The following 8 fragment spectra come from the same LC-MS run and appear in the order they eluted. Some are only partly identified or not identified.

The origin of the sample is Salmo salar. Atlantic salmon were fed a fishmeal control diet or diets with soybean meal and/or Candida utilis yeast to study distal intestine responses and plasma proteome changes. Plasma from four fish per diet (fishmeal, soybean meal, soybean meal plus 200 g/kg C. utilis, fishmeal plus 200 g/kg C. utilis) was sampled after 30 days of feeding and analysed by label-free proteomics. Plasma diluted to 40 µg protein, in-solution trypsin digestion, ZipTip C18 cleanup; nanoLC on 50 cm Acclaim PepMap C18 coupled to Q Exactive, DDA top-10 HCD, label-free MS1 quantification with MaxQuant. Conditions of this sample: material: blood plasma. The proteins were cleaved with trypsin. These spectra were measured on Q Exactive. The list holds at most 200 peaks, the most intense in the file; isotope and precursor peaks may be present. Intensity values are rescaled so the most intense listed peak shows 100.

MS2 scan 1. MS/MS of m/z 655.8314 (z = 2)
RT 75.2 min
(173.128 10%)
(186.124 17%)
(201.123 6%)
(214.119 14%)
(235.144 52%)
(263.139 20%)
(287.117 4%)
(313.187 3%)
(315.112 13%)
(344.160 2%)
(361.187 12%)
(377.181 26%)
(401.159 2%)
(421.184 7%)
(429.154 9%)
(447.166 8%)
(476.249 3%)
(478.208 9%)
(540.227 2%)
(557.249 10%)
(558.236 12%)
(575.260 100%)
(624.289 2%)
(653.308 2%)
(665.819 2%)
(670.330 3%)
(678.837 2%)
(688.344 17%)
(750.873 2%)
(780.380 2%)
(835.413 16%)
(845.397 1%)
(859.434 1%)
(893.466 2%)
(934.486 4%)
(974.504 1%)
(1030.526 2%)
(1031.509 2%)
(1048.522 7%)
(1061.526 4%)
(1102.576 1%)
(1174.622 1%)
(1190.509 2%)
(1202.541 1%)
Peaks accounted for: 575.260: y5, 235.144: a2, 377.181: b3, 263.139: b2, 186.124: int(VN-CO), 688.344: y6, 835.413: y7, 214.119: int(VN), 315.112: int(PGC[+57.0215]), 361.187: int(NVF), 558.236: y5-NH3, 429.154: int(PGC[+57.0215]N), 478.208: y4, 421.184: y3, 1048.522: y9, 934.486: y8, 476.249: b4, 313.187: int(VNV)
Assignment: YVNVFLPGC[+57.0215]NK
Conf.: 75%

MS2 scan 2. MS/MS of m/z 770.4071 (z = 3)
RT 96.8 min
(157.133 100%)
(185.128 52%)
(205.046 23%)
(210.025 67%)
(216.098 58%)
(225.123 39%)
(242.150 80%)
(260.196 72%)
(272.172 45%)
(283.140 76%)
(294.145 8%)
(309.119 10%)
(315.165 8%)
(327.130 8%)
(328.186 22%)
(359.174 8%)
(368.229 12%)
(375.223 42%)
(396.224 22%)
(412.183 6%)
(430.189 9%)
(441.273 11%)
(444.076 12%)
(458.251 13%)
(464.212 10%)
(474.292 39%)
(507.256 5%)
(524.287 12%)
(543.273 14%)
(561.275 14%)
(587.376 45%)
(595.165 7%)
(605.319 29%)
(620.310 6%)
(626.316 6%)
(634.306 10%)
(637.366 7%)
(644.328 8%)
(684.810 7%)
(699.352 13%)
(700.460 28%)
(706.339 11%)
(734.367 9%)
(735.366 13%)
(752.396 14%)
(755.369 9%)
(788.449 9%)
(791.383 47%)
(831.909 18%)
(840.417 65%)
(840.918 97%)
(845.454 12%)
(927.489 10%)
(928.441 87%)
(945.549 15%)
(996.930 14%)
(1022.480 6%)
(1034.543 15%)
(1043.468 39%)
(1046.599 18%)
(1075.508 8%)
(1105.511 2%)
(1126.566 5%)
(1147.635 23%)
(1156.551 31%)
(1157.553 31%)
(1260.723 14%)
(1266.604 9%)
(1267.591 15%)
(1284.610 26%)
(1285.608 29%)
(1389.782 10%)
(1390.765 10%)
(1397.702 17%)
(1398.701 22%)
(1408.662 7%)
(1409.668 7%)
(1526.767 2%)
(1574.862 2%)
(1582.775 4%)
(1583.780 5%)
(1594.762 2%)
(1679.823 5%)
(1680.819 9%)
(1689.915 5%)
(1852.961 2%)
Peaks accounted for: 242.150: b2, 260.196: y2, 587.376: y5, 375.223: y3, 474.292: y4, 225.123: b2-NH3, 700.460: y6, 1147.635: y10, 328.186: int(IVD), 1046.599: y9, 1034.543: y18^2, 945.549: y8, 1260.723: y11, 845.454: y15^2, 441.273: int(IIVD), 464.212: int(YN[+0.9840]GK), 1389.782: y12, 359.174: int(NMI), 315.165: int(GKE), 620.310: b5, 1689.915: y15, 1574.862: y14, 1852.961: y16
Assignment: LQSQYN[+0.9840]GKELTTNMIIVDLK
Conf.: 90%
Chemical formula: C101H169N25O34S | Monoisotopic mass: 2308.1984 Da | Precursor mass error: +0.4 ppm | Order not fixed by the main ion series: L1-Q2, S3-Q4, G7-K8, N13-M14, L19-K20

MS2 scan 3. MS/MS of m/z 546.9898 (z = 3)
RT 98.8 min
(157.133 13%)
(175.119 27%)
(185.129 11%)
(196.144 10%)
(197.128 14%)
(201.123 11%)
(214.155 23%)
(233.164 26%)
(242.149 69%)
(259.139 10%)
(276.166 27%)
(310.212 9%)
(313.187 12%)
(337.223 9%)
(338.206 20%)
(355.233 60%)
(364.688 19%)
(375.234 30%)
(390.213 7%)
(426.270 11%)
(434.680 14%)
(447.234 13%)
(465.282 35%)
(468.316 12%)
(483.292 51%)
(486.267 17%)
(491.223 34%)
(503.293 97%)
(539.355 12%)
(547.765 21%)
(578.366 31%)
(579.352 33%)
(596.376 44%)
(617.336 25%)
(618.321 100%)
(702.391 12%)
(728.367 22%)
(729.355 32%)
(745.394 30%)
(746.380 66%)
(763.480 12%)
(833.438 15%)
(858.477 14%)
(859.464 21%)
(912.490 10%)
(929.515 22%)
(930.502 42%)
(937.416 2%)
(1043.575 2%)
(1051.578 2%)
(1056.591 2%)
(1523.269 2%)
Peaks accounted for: 618.321: y5, 503.293: y4, 242.149: b2, 746.380: y6, 355.233: b3, 483.292: b4, 596.376: b5, 930.502: y8, 465.282: b4-H2O, 579.352: b5-NH3, 729.355: y6-NH3, 578.366: b5-H2O, 375.234: y3, 175.119: y1, 276.166: y2, 214.155: a2, 728.367: y6-H2O, 859.464: y7, 338.206: b3-NH3, 364.688: y6-H2O^2, 486.267: y4-NH3, 157.133: int(IA-CO), 468.316: int(ILQI), 313.187: int(ALQ), 426.270: int(QIIA), 185.129: int(IA), 201.123: int(VT), 912.490: y8-H2O, 259.139: y2-NH3, 337.223: b3-H2O, 1043.575: y9
Assignment: QILQIIALQN[+0.9840]QVTR
Conf.: 95%
Chemical formula: C72H127N21O22 | Monoisotopic mass: 1637.9465 Da | Precursor mass error: +0.7 ppm | Taxon: Salmo salar | Order not fixed by the main ion series: Q1-I2

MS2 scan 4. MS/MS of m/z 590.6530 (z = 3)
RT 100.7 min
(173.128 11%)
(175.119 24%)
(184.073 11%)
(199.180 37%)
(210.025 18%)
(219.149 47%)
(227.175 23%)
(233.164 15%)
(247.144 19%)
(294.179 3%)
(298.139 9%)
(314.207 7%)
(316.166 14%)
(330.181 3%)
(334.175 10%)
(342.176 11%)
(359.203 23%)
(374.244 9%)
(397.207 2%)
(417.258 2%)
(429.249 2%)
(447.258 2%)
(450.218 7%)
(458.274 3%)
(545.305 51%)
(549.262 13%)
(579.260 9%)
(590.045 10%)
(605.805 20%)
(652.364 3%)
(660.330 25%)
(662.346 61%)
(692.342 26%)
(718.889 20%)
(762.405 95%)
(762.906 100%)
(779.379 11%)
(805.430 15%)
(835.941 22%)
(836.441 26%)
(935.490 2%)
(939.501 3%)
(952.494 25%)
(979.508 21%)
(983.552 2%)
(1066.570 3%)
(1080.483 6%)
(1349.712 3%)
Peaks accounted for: 762.906: y14^2+i, 762.405: y14^2, 662.346: y12^2, 545.305: y5, 219.149: a2, 199.180: int(II-CO), 836.441: y15^2+i, 175.119: y1, 359.203: y3, 227.175: int(II), 835.941: y15^2, 605.805: y11^2, 718.889: y13^2, 247.144: b2, 316.166: b3-H2O, 549.262: y10^2, 342.176: y3-NH3, 334.175: b3, 314.207: int(SII), 1080.483: y10-NH3, 458.274: y4, 429.249: b4-H2O, 447.258: b4
Assignment: VFSIIITNTVDSVPSR, carrying a sodium ion in place of a proton (+21.982 Da) at an undetermined site
Conf.: 90%

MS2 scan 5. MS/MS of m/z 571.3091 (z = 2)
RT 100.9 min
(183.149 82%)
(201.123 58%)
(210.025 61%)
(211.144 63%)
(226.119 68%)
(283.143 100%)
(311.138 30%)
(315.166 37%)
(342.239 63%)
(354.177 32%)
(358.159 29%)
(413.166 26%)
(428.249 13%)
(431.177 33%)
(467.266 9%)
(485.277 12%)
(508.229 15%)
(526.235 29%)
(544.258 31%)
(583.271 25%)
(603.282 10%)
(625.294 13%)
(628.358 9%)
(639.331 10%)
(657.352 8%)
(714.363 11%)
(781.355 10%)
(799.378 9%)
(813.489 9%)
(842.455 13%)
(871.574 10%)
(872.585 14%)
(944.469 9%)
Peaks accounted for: 201.123: b2, 544.258: b5, 428.249: y4, 485.277: y5, 714.363: b7, 639.331: b6-H2O, 657.352: b6
Assignment: ISVDEIGPQAL
Conf.: 85%
Chemical formula: C50H84N12O18 | Monoisotopic mass: 1140.6027 Da | Precursor mass error: +0.9 ppm | Cleavage: one end was not made by the enzyme | Order not fixed by the main ion series: I1-S2, V3-E5, P8-L11

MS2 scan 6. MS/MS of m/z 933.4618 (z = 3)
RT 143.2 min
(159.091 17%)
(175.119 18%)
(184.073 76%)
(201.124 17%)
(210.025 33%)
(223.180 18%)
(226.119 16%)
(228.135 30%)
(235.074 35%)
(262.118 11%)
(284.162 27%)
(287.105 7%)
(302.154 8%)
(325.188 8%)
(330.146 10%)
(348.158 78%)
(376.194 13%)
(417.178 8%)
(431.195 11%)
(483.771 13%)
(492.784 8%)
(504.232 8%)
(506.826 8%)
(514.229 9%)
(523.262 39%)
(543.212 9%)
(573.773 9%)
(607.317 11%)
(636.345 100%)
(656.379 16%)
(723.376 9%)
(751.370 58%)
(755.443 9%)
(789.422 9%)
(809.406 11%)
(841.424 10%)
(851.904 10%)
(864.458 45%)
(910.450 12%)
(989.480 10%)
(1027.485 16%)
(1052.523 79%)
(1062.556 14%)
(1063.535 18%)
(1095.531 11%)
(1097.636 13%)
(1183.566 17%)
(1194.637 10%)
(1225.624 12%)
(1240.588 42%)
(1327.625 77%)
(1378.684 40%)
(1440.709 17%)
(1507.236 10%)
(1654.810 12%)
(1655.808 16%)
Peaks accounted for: 636.345: y5, 1052.523: y9, 348.158: b3, 1327.625: y12, 751.370: y6, 864.458: y7, 1240.588: y11, 523.262: y4, 235.074: b2, 284.162: b3-CH4SO, 175.119: y1, 1440.709: y13, 1183.566: y10, 201.124: int(SI), 1655.808: y15+i, 376.194: y3, 1654.810: y15, 431.195: b4-H2O, 330.146: b3-H2O, 302.154: int(GML), 417.178: int(GMLD)
Assignment: M[+15.9949]SITTTYSLKDVLSGMGMLDIFSNR at M+2
Conf.: 99%
Chemical formula: C120H198N30O40S3 | Monoisotopic mass: 2795.3544 Da | Taxon: Salmo salar | Order not fixed by the main ion series: M1-S2, T4-K10, D11-V12, G17-M18, S23-N24

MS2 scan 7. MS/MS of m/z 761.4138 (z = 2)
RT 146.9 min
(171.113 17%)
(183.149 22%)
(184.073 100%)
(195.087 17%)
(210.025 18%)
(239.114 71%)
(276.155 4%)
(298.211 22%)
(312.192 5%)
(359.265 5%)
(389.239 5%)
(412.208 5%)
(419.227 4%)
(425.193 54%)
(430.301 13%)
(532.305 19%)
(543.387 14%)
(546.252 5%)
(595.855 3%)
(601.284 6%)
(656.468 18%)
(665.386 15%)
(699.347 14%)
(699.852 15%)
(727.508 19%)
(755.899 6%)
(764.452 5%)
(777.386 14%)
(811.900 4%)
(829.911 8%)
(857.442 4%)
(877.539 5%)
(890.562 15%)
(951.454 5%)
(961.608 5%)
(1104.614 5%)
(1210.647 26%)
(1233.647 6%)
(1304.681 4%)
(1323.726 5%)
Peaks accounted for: 1210.647: y10, 171.113: a2, 665.386: y5, 1323.726: y11, 764.452: y6, 389.239: y3, 312.192: b3, 877.539: y7, 857.442: b8, 276.155: y2
Assignment: TPISDMLVYLLEK
Conf.: 90%
Chemical formula: C70H116N14O21S | Monoisotopic mass: 1520.8160 Da | Precursor mass error: -2.0 ppm | Cleavage: one end was not made by the enzyme | Order not fixed by the main ion series: T1-P2, S4-M6, Y9-L10, E12-K13

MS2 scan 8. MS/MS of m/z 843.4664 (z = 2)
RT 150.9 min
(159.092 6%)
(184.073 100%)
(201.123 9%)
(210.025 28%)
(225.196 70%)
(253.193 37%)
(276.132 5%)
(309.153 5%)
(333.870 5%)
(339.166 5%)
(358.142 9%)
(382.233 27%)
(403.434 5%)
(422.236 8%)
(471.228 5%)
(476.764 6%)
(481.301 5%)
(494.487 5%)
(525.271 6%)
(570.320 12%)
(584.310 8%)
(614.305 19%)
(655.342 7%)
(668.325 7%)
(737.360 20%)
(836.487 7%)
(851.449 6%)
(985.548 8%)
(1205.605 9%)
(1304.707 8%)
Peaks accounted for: 225.196: a2, 253.193: b2, 382.233: b3, 737.360: y5, 422.236: y3, 1304.707: y10, 836.487: b7, 159.092: Imm-W, 481.301: b4, 276.132: int(FQ)
Assignment: [+26.0157]-IIEVQNLIWEFQK
Conf.: 85%
Monoisotopic mass: 1684.9188 Da | Precursor mass error: -0.4 ppm | Taxon: Salmo salar | Order not fixed by the main ion series: I1-I2, Q5-L7, W9-E10, F11-K13